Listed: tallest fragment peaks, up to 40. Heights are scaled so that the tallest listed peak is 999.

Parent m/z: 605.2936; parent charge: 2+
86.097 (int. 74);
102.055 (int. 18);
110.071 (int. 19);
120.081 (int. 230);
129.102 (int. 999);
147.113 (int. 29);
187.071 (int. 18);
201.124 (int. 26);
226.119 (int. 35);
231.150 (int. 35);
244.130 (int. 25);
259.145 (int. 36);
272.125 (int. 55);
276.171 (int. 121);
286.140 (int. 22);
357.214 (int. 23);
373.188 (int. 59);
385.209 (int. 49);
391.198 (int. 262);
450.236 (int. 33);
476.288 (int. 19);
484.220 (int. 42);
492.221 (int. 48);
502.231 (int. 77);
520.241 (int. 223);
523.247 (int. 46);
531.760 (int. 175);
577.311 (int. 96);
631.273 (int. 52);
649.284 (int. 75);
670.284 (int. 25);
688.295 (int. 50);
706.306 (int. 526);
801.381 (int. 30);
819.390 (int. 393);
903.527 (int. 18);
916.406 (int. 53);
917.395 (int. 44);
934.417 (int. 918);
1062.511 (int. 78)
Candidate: no peptide assigned

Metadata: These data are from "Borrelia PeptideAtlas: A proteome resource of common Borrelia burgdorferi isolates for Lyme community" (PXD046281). The sample originates from Borreliella burgdorferi. Recorded for this sample: run type: fraction series; strain: B31-5A4; extract: total proteome, high pH reversed-phase fractionation; fraction: fraction 12.